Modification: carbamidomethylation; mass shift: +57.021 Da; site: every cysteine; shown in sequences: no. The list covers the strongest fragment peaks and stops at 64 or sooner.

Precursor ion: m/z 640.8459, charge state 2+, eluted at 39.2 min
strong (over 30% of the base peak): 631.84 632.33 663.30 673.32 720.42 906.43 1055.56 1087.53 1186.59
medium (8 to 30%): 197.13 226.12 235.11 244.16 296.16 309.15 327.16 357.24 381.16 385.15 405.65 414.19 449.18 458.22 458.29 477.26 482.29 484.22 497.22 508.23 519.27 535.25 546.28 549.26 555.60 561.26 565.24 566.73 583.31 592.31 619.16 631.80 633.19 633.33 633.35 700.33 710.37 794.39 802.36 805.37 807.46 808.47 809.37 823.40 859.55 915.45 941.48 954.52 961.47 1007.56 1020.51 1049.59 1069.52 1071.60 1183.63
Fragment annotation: y2 at 244.16; y3 at 357.24; y4 at 458.29; y6 at 720.42; y7 at 807.46; y8 at 954.52; y9 at 1055.56; y10 at 1183.63; y10++ at 592.31; b2 at 226.12; b3 at 327.16; b5 at 561.26; b7 at 823.40; y9-H2O++ at 519.27; y10-H2O++ at 583.31; b3-H2O at 309.15; b7-H2O at 805.37; b8-H2O at 906.43; b9-NH3 at 1020.51; precursor-H2O++ at 631.84; precursor-NH3++ at 632.33; internal YVTL at 477.26
Peptide call: PQTFSYVTLPK
P(correct): 99%
Modifications: none | Molecular formula: C61H93N13O17 | Precursor mass error: -3.1 ppm | Bond coverage: 8 of 10 | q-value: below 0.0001

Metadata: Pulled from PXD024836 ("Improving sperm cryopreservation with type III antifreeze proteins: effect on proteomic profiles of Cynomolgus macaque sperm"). Sample conditions: organism: Macaca fascicularis; material: sperm. The protease used was trypsin. The data come from timsTOF Pro.